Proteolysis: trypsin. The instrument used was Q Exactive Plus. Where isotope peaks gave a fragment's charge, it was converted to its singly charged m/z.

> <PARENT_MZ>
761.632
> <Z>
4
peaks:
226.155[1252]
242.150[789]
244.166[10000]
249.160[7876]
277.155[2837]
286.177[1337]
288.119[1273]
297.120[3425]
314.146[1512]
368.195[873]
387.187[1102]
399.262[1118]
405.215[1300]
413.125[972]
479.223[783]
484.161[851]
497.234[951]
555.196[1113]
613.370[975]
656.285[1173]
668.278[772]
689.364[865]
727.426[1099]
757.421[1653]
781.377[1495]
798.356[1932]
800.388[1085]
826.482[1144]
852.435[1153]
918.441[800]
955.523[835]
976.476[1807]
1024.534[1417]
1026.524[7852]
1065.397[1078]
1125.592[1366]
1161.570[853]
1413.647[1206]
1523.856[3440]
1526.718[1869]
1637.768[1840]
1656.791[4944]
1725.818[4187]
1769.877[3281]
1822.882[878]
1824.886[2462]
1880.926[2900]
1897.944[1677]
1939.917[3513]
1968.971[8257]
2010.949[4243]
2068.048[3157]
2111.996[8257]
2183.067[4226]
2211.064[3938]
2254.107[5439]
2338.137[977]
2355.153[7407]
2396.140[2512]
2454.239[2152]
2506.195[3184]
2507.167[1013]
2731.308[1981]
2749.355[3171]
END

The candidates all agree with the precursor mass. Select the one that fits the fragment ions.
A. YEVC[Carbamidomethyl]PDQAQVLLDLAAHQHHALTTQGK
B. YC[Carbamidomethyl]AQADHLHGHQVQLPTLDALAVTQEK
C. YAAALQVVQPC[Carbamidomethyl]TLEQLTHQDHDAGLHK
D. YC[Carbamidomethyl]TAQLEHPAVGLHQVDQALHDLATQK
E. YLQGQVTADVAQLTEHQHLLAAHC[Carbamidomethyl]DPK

E (YLQGQVTADVAQLTEHQHLLAAHC[Carbamidomethyl]DPK). How many b and y ions match? 0 for A, 0 for B, 0 for C, 0 for D and 17 for E.

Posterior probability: 0.99
Fragment assignments:
226.16,y2-H2O
242.15,internal LQ
244.17,y2
249.16,a2
277.16,b2
288.12,internal TAD
314.15,internal QGQ
387.19,internal VTAD
405.22,b3
413.13,internal HC[Carbamidomethyl]D
484.16,internal AHC[Carbamidomethyl]D
656.29,y5
689.36,b6
798.36,y7
976.48,b9
1024.53,y9
1656.79,y14
1769.88,y15
1880.93,y16-NH3
1897.94,y16
1968.97,y17
2068.05,y18
2183.07,y19
2254.11,y20
2338.14,y21-NH3
2355.15,y21
2454.24,y22
2749.36,y25-H2O